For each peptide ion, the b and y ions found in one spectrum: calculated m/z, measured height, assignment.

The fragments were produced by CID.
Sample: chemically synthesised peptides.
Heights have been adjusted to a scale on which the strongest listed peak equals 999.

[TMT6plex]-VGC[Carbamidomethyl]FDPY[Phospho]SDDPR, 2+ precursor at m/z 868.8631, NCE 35
272.172 390 y2+
387.199 10 y3+
546.291 10 b3+
693.359 20 b4+
808.386 549 b5+
929.340 260 y7+
1044.367 10 y8+
1148.469 10 b7+
1350.527 80 b9+
1351.466 50 y10+
1465.554 999 b10+

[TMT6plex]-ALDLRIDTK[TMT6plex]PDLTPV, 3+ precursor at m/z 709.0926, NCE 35
215.139 20 y2+
301.207 10 b1+
414.291 20 b2+
513.811 110 b7++
529.318 639 b3+
641.350 50 y6+
642.402 20 b4+
664.387 10 y10++
742.964 20 b9++
798.980 999 y12++
849.004 80 b11++
905.546 30 b12++
913.035 10 y14++
956.069 90 b13++
1026.615 10 b7+
1099.656 60 y8+

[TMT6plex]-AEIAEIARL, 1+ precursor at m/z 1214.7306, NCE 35
359.240 30 y3+
430.250 240 b2+
472.324 160 y4+
543.334 260 b3+
601.367 40 y5+
614.371 320 b4+
672.404 160 y6+
743.414 959 b5+
785.488 579 y7+
856.498 659 b6+
914.531 40 y8+
927.535 500 b7+
1083.636 999 b8+

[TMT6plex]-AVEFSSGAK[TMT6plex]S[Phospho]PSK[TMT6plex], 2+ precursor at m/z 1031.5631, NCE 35
301.207 50 b1+
376.276 380 y1+
400.276 80 b2+
463.308 40 y2+
529.318 240 b3+
560.361 999 y3+
578.331 10 y6++
668.387 40 b9++
676.387 160 b4+
693.873 30 y9++
727.359 50 y4+
751.886 40 b10++
763.419 120 b5+
767.408 40 y10++
800.413 50 b11++
831.929 40 y11++
843.929 370 b12++
850.451 130 b6+
881.463 70 y12++
907.472 130 b7+
978.509 330 b8+
1084.617 40 y5+
1155.654 30 y6+
1212.675 70 y7+
1299.707 60 y8+
1335.767 260 b9+
1386.739 140 y9+
1502.766 40 b10+
1533.808 50 y10+
1686.850 30 b12+
1761.919 20 y12+

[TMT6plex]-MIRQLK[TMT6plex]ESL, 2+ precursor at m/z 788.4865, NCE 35
361.211 130 b1+
473.792 10 y6++
474.295 70 b2+
551.843 30 y7++
608.385 20 y8++
614.902 220 b6++
630.396 190 b3+
679.423 999 b7++
705.434 100 y4+
722.939 579 b8++
758.454 230 b4+
818.518 70 y5+
871.539 40 b5+
946.577 100 y6+
1102.678 50 y7+
1215.762 40 y8+

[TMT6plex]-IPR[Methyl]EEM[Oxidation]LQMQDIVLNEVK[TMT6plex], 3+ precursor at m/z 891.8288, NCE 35
343.254 80 b1+
376.276 180 y1+
434.758 20 b5++
475.344 220 y2+
564.818 10 b7++
604.387 170 y3+
610.424 10 b3+
628.847 90 b8++
643.880 10 y9++
694.367 70 b9++
709.400 20 y10++
718.430 440 y4+
739.466 10 b4+
758.397 130 b10++
815.910 999 b11++
829.971 40 y12++
831.514 549 y5+
868.509 30 b5+
872.452 430 b12++
921.986 809 b13++
930.582 290 y6+
968.010 20 y14++
978.528 410 b14++
1015.544 20 b6+
1035.550 240 b15++
1043.666 160 y7+
1100.071 410 b16++
1117.590 30 y16++
1128.628 30 b7+
1149.605 240 b17++
1158.693 70 y8+
1166.116 150 y17++
1256.687 40 b8+
1286.752 30 y9+
1387.728 20 b9+
1417.792 20 y10+
1842.965 10 b13+

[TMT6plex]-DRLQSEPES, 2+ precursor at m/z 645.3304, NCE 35
332.145 180 y3+
345.197 90 b1+
371.724 20 b4++
415.240 70 b5++
479.761 799 b6++
501.298 40 b2+
528.288 200 b7++
548.220 10 y5+
592.809 999 b8++
614.382 110 b3+
742.441 50 b4+
789.362 10 y7+
829.473 40 b5+
945.464 100 y8+
958.516 320 b6+

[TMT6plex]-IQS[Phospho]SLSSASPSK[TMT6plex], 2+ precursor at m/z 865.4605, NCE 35
343.254 280 b1+
376.276 300 y1+
403.234 20 y6++
463.308 120 y2+
471.313 270 b2+
560.361 999 y3+
630.308 10 y10++
638.311 10 b3+
647.393 679 y4+
694.337 20 y11++
718.430 360 y5+
725.343 40 b4+
805.462 480 y6+
838.427 450 b5+
892.494 539 y7+
925.459 20 b6+
1005.578 210 y8+
1012.491 10 b7+
1083.528 50 b8+
1092.610 819 y9+
1170.561 160 b9+
1259.608 90 y10+
1267.613 30 b10+
1354.645 50 b11+
1387.667 10 y11+

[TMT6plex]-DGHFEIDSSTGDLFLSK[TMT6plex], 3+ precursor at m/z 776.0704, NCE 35
343.677 10 b4++
345.197 20 b1+
376.276 240 y1+
408.198 50 b5++
463.308 569 y2+
464.740 140 b6++
522.253 120 b7++
539.278 40 b3+
565.769 60 b8++
576.392 569 y3+
609.285 30 b9++
642.356 80 y10++
659.809 30 b10++
686.346 40 b4+
688.320 50 b11++
723.460 500 y4+
745.833 559 b12++
756.411 20 y12++
802.375 639 b13++
815.389 40 b5+
820.933 10 y13++
836.544 100 y5+
875.910 689 b14++
928.473 60 b6+
932.452 999 b15++
951.571 60 y6+
962.996 10 y15++
975.968 470 b16++
991.507 20 y16++
1008.593 110 y7+
1043.500 60 b7+
1109.640 40 y8+
1130.532 20 b8+
1196.672 20 y9+
1217.564 20 b9+
1283.704 20 y10+
1398.731 10 y11+

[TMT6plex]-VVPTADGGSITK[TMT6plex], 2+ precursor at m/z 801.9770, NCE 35
329.239 360 b1+
376.276 110 y1+
428.307 669 b2+
477.323 110 y2+
525.360 10 b3+
588.327 50 y10++
590.407 40 y3+
626.407 50 b4+
637.861 90 y11++
677.440 30 y4+
697.445 130 b5+
734.461 50 y5+
791.482 749 y6+
812.472 539 b6+
869.493 30 b7+
906.509 250 y7+
926.514 10 b8+
977.547 60 y8+
1013.547 20 b9+
1078.594 30 y9+
1126.631 30 b10+
1175.647 999 y10+
1227.678 40 b11+
1274.715 160 y11+

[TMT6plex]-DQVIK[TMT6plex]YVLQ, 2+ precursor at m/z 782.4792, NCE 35
345.197 100 b1+
473.256 80 b2+
521.837 190 b5++
522.292 100 y4+
572.324 100 b3+
603.368 509 b6++
652.903 999 b7++
685.408 90 b4+
709.445 689 b8++
879.550 90 y5+
992.634 90 y6+
1042.666 30 b5+
1091.703 30 y7+
1205.729 20 b6+
1219.761 70 y8+
1304.798 30 b7+
1417.882 20 b8+

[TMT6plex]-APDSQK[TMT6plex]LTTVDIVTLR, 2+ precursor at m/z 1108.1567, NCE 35
398.260 71 b2+
488.319 71 y4+
513.287 321 b3+
601.403 892 y5+
650.387 71 b8++
700.911 71 b9++
716.430 107 y6+
728.378 71 b5+
744.472 71 y11++
750.445 71 b10++
807.959 428 b11++
815.499 107 y7+
852.017 999 y13++
864.501 357 b12++
909.530 71 y14++
914.035 392 b13++
916.546 285 y8+
958.057 606 y15++
964.559 178 b14++
1017.594 250 y9+
1021.101 250 b15++
1085.635 963 b6+
1130.678 178 y10+
1198.720 143 b7+
1299.767 36 b8+
1487.936 71 y11+
1499.883 143 b10+
1614.910 500 b11+
1615.994 285 y12+
1703.026 214 y13+
1727.994 107 b12+
1827.063 71 b13+
1915.106 214 y15+
1928.110 71 b14+

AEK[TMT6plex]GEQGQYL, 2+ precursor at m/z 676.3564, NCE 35
295.165 110 y2+
423.224 10 y3+
436.737 20 b6++
465.248 20 b7++
480.245 30 y4+
529.277 380 b8++
558.345 120 b3+
576.317 40 y8++
608.304 50 y5+
610.809 999 b9++
615.366 40 b4+
744.409 150 b5+
794.368 40 y7+
872.468 210 b6+
929.489 70 b7+
1057.548 180 b8+